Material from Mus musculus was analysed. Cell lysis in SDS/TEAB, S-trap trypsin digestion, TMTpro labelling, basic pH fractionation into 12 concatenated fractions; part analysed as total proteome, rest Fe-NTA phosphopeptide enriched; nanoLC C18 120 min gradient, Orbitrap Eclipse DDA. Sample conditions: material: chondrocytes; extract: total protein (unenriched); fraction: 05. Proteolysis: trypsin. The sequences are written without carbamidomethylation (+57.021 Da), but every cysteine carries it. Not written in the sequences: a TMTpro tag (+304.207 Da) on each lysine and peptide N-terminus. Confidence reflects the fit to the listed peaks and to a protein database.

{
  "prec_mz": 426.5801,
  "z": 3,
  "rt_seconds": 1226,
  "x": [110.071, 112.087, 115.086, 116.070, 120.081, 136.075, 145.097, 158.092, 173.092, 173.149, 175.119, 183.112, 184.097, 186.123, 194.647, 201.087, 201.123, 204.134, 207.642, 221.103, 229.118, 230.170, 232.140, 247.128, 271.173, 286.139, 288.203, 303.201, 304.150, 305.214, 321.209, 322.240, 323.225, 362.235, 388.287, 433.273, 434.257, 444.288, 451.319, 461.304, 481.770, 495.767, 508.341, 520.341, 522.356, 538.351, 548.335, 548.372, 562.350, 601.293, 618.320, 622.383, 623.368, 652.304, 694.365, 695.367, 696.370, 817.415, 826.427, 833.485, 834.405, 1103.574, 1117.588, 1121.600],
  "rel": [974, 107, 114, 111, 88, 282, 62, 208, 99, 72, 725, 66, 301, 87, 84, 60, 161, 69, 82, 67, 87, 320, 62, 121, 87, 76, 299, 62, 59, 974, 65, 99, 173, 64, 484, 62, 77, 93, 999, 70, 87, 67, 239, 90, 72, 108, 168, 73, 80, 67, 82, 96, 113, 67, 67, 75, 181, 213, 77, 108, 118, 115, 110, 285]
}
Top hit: RAQNSELR (confidence 98%)
Mods: only the fixed ones | Molecular formula: C46[13C]7H93N17[15N]2O17 | Neutral mass: 1276.718 Da | Stretches of unproven order: A2-Q3, N4-E6
Marked peaks:
- 112.087: imm R-NH3
- 158.092: y1-NH3
- 175.119: y1
- 271.173: y2-NH3
- 288.203: y2
- 305.214: cleaved tag
- 495.767: b6(2+)
- 601.293: y5-NH3
- 618.320: y5
- 817.415: y7